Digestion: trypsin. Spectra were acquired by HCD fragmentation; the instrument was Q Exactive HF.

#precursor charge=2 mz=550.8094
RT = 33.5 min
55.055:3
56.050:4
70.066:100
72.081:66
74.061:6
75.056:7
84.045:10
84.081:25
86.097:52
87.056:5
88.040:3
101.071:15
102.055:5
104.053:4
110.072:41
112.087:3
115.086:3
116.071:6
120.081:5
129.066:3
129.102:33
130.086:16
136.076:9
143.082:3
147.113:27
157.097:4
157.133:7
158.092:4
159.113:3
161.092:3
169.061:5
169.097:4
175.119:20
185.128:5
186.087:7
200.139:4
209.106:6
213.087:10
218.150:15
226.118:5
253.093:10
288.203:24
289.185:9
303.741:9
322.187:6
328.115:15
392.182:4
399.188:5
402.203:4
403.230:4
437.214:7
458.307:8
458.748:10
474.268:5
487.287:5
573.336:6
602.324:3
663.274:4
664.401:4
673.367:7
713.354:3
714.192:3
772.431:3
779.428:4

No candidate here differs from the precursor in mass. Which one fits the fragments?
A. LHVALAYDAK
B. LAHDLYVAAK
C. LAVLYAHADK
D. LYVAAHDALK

B. How many b and y ions match? 2 for A, 10 for B, 3 for C and 1 for D.

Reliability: 99%
Peaks accounted for:
72.081: immonium V
86.097: immonium L/I
110.072: immonium H
129.102: y1-18
147.113: y1
84.081: immonium K-17
130.086: y1-17
218.150: y2
458.748: y8(2+)
136.076: immonium Y
289.185: y3
157.133: a2
437.214: b4
322.187: b3
185.128: b2
779.428: y7
664.401: y6
200.139: y2-18
392.182: internal-DLY
713.354: b6
88.040: immonium D